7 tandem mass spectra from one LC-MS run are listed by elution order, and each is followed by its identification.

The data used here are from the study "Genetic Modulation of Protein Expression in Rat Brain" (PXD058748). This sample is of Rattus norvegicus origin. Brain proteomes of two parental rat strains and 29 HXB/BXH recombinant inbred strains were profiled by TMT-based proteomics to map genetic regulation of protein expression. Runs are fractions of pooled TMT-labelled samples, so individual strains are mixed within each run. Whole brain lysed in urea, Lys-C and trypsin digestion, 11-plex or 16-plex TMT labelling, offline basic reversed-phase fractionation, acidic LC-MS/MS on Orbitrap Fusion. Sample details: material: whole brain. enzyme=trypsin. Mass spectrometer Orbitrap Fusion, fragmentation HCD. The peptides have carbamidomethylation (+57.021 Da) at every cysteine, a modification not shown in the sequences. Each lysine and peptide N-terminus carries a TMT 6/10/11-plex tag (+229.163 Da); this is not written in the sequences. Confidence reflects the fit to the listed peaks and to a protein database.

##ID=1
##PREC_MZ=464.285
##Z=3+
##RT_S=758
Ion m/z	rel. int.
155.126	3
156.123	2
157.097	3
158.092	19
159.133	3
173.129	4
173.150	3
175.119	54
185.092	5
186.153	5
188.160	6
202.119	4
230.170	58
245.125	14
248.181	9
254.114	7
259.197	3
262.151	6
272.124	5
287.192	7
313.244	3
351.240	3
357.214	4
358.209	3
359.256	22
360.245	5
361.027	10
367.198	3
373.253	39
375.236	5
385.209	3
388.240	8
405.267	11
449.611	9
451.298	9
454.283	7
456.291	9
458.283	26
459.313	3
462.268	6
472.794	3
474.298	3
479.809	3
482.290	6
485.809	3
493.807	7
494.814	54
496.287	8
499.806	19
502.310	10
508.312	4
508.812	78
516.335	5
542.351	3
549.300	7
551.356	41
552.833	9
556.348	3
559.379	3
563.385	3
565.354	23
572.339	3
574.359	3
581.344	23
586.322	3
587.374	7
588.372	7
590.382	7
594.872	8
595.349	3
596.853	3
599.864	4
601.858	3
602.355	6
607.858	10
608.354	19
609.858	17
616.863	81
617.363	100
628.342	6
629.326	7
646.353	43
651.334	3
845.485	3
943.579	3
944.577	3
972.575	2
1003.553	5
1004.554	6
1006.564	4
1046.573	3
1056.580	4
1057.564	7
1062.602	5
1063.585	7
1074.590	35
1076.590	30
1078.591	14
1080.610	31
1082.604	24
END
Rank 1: GTKPSSLSR
Chance of being right: 99%
Competing matches: none
Modifications: only the fixed ones; Formula: C54[13C]8H109N15[15N]2O18; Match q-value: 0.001
Fragment assignments: 508.81 (b6++) | 230.17 (whole tag) | 175.12 (y1+) | 646.35 (y6+) | 373.25 (b3++) | 458.28 (prec-H2O+++) | 565.35 (b7++) | 158.09 (y1-NH3+) | 499.81 (b6-H2O++) | 245.13 (y2-NH3+) | 502.31 (y7++) | 552.83 (y8++) | 456.29 (b5-H2O++) | 388.24 (b2+) | 629.33 (y6-NH3+) | 549.30 (y5+) | 254.11 (int PSS-H2O) | 287.19 (b1+) | 262.15 (y2+) | 628.34 (y6-H2O+) | 462.27 (y4+) | 360.25 (a2+) | 272.12 (int PSS) | 375.24 (y3+) | 599.86 (b8-H2O++) | 556.35 (b7-H2O++) | 542.35 (int KPS) | 358.21 (y3-NH3+) | 259.20 (a1+) | 385.21 (int PSSL)

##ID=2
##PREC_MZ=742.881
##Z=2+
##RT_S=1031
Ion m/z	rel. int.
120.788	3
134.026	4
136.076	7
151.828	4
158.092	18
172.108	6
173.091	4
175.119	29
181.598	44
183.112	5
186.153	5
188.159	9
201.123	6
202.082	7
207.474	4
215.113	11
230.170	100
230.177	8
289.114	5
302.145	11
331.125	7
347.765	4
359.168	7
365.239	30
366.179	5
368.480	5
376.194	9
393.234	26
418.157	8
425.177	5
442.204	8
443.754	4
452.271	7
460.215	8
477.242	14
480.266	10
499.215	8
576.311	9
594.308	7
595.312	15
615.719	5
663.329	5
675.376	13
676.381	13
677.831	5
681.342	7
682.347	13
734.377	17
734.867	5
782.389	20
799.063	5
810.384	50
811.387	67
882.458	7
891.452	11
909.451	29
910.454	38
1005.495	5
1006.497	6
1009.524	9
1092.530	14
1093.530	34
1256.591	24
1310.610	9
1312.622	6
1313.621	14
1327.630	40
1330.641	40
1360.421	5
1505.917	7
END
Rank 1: YSNSEVVTGSGR
Chance of being right: 99%
Competing matches: none
Modifications: only the fixed ones; Formula: C59[13C]4H102N17[15N]O23; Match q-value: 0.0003
Fragment assignments: 230.17 (whole tag) | 810.38 (b5+) | 365.24 (a1+) | 175.12 (y1+) | 909.45 (b6+) | 393.23 (b1+) | 782.39 (a5+) | 158.09 (y1-NH3+) | 477.24 (y5+) | 1092.53 (y11+) | 675.38 (y7+) | 215.11 (y2-NH3+) | 891.45 (y9+) | 302.15 (y3-NH3+) | 480.27 (b2+) | 576.31 (y6+) | 376.19 (y4+) | 460.22 (y5-NH3+) | 418.16 (int SNSE) | 452.27 (a2+) | 136.08 (imm(Y)) | 331.13 (int NSE) | 681.34 (b4+) | 594.31 (b3+) | 202.08 (int GSG) | 359.17 (y4-NH3+) | 289.11 (int SNS) | 1005.50 (y10+) | 663.33 (b4-H2O+)

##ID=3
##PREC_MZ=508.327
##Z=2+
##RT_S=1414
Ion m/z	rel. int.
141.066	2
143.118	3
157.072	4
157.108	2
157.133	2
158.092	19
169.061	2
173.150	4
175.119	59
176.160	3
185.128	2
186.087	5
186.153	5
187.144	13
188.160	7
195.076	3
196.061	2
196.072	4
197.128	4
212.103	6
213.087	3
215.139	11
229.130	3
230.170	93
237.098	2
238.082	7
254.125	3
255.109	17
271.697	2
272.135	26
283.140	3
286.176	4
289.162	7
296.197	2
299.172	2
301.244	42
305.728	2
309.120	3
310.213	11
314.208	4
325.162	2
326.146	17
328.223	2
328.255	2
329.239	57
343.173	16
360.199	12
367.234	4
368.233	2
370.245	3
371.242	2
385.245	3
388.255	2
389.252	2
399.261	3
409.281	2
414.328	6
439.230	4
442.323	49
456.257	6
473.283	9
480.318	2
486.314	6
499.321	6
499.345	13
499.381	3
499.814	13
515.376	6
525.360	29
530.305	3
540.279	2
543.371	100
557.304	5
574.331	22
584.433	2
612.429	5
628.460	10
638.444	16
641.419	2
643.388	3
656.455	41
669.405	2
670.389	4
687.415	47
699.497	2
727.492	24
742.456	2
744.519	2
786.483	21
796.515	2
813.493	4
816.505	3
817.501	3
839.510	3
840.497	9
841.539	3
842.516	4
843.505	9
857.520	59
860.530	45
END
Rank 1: VITIANR
Chance of being right: 99%
Competing matches: none
Modifications: only the fixed ones; Formula: C42[13C]4H83N12[15N]O12; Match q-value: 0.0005
Fragment assignments: 543.37 (b3+) | 230.17 (whole tag) | 175.12 (y1+) | 329.24 (b1+) | 442.32 (b2+) | 687.42 (y6+) | 301.24 (a1+) | 656.46 (b4+) | 525.36 (b3-H2O+) | 272.14 (y2-NH3+) | 727.49 (b5+) | 574.33 (y5+) | 158.09 (y1-NH3+) | 343.17 (y3-NH3+) | 638.44 (b4-H2O+) | 499.81 (prec-NH3++) | 187.14 (int IT-CO) | 360.20 (y3+) | 310.21 (int ITI-H2O) | 215.14 (int IT) | 628.46 (a4+) | 473.28 (y4+) | 289.16 (y2+) | 414.33 (a2+) | 515.38 (a3+) | 456.26 (y4-NH3+) | 499.32 (prec-H2O++) | 557.30 (y5-NH3+) | 186.09 (int AN) | 670.39 (y6-NH3+) | 197.13 (int IT-H2O) | 286.18 (int TIA) | 841.54 (b6+) | 399.26 (int ITIA) | 669.41 (y6-H2O+) | 157.11 (y1-H2O+) | 699.50 (a5+) | 328.22 (int ITI) | 157.13 (int IA-CO) | 299.17 (int IAN) | 185.13 (int IA)

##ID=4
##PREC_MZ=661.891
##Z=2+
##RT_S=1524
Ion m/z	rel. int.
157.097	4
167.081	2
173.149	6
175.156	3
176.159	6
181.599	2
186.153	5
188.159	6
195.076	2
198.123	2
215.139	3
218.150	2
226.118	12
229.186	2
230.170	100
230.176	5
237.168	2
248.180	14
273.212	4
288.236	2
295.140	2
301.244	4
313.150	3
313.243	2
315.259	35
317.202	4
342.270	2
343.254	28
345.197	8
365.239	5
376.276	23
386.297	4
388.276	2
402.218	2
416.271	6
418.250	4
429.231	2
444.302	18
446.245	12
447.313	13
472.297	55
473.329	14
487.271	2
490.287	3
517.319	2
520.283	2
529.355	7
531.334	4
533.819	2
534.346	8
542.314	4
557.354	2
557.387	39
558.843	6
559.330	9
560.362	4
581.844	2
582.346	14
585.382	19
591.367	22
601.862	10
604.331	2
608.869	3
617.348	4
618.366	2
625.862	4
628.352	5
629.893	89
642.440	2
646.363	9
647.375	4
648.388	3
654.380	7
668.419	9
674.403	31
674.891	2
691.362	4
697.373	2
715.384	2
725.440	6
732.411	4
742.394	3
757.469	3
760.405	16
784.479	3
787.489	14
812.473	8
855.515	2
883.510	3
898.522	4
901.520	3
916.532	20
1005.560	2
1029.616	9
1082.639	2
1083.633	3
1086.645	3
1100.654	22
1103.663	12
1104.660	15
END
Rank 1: IEIM[+15.9949]GSAK
Chance of being right: 99%
Competing matches: none
Modifications: oxidation on M4; Formula: C52[13C]8H105N11[15N]2O17S; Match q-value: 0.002
Fragment assignments: 230.17 (whole tag) | 629.89 (prec-CH4SO++) | 472.30 (b2+) | 557.39 (a3+) | 315.26 (a1+) | 674.40 (y5-CH4SO+) | 343.25 (b1+) | 376.28 (y1+) | 591.37 (y4+) | 916.53 (y7-CH4SO+) | 585.38 (b3+) | 444.30 (a2+) | 787.49 (y6-CH4SO+) | 447.31 (y2+) | 668.42 (b4-CH4SO+) | 812.47 (b6-CH4SO+) | 534.35 (y3+) | 725.44 (b5-CH4SO+) | 732.41 (b4+) | 883.51 (b7-CH4SO+) | 517.32 (y3-NH3+)

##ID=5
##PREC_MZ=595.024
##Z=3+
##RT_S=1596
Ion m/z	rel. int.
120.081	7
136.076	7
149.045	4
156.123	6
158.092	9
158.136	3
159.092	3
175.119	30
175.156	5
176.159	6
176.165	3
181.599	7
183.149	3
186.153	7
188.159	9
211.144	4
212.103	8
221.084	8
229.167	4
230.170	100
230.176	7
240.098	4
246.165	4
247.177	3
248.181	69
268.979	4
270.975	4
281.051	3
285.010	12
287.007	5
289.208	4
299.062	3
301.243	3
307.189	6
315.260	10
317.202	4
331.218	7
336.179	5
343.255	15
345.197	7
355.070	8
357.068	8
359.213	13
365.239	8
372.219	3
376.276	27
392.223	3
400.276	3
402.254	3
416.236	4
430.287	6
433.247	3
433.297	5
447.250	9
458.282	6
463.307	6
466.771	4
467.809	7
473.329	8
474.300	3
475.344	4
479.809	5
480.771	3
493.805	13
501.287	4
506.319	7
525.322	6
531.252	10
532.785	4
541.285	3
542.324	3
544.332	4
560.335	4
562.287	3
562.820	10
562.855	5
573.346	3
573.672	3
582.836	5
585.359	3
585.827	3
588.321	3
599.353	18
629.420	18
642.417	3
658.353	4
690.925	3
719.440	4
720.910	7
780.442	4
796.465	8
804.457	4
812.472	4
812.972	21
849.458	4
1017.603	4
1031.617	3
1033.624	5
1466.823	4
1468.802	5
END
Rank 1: IYIDDSNKK
Chance of being right: 90%
Competing matches: none
Modifications: only the fixed ones; Formula: C72[13C]12H138N15[15N]3O23; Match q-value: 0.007
Fragment assignments: 230.17 (whole tag) | 376.28 (y1+) | 343.26 (b1+) | 315.26 (a1+) | 467.81 (y4++) | 720.91 (y8++) | 136.08 (imm(Y)) | 506.32 (b2+) | 525.32 (y5++) | 582.84 (y6++) | 849.46 (b5+) | 1031.62 (y5-H2O+)

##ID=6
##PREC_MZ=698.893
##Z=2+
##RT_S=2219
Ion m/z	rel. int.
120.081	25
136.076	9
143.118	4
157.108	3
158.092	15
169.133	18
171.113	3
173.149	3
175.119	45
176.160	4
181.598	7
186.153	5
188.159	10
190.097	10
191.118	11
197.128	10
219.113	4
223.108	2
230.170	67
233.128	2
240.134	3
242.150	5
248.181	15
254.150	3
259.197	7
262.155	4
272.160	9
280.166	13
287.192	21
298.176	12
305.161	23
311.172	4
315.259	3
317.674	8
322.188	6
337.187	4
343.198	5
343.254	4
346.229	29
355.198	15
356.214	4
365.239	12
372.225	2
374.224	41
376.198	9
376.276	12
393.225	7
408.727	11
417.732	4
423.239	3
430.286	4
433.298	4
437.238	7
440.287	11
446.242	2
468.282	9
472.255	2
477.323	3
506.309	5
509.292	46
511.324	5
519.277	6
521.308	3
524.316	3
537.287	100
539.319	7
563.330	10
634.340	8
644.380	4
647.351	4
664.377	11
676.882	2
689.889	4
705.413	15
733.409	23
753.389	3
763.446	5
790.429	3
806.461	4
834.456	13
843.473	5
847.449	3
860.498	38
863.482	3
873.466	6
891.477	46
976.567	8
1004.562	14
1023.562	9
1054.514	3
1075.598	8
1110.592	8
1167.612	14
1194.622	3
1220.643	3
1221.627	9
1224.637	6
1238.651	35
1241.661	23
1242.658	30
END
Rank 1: GSYPVTGLAFR
Chance of being right: 99%
Competing matches: none
Modifications: only the fixed ones; Formula: C62[13C]4H102N15[15N]O17; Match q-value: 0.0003
Fragment assignments: 537.29 (b3+) | 230.17 (whole tag) | 509.29 (a3+) | 891.48 (b7+) | 175.12 (y1+) | 374.22 (b2+) | 860.50 (y8+) | 346.23 (a2+) | 120.08 (imm(F)) | 733.41 (b5+) | 305.16 (y2-NH3+) | 287.19 (b1+) | 169.13 (int PV-CO) | 355.20 (int PVTG) | 705.41 (a5+) | 158.09 (y1-NH3+) | 1004.56 (b8+) | 280.17 (int PVT-H2O) | 834.46 (b6+) | 298.18 (int PVT) | 664.38 (y6+) | 191.12 (int AF-CO) | 563.33 (y5+) | 197.13 (int PV) | 376.20 (y3-NH3+) | 136.08 (imm(Y)) | 1023.56 (y9+) | 272.16 (int TGL) | 468.28 (int PVTGL) | 1075.60 (b9+) | 634.34 (b4+) | 1110.59 (y10+) | 976.57 (a8+) | 539.32 (int PVTGLA) | 259.20 (a1+) | 393.23 (y3+) | 322.19 (y2+) | 873.47 (b7-H2O+) | 519.28 (b3-H2O+) | 343.20 (int TGLA) | 843.47 (y8-NH3+) | 763.45 (y7+) | 506.31 (y4+) | 242.15 (int GLA) | 356.21 (b2-H2O+) | 689.89 (prec-H2O++) | 143.12 (int GL-CO) | 806.46 (a6+) | 647.35 (y6-NH3+) | 219.11 (int AF) | 863.48 (a7+) | 254.15 (int TGL-H2O) | 171.11 (int GL) | 157.11 (y1-H2O+)

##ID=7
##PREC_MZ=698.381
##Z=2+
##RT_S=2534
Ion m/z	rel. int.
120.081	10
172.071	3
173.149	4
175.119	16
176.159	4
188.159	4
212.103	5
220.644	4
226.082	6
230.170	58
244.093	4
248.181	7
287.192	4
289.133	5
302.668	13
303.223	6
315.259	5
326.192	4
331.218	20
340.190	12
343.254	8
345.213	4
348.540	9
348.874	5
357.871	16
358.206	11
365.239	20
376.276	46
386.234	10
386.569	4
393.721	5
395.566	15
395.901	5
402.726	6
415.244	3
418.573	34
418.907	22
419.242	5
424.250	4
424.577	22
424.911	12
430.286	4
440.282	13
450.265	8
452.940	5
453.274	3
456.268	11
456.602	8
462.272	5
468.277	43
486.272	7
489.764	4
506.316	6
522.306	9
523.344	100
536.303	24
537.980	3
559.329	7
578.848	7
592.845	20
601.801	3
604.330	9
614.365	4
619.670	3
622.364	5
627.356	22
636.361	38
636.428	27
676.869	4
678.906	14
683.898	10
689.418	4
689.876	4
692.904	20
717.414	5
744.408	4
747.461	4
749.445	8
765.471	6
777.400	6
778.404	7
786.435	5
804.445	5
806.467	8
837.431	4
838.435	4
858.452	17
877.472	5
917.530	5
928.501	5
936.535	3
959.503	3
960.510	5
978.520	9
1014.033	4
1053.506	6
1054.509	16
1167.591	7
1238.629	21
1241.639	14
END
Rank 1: LSEMSVTLMR
Chance of being right: 90%
Competing matches: none
Modifications: only the fixed ones; Formula: C56[13C]4H107N14[15N]O18S2; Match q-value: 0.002
Fragment assignments: 230.17 (whole tag) | 858.45 (b6-H2O+) | 175.12 (y1+) | 343.25 (b1+) | 559.33 (b3+) | 1053.51 (y9+) | 777.40 (b5+) | 315.26 (a1+) | 419.24 (y3+) | 289.13 (y2-NH3+) | 430.29 (b2+) | 838.44 (y7+ 13C) | 837.43 (y7+) | 959.50 (b7-H2O+)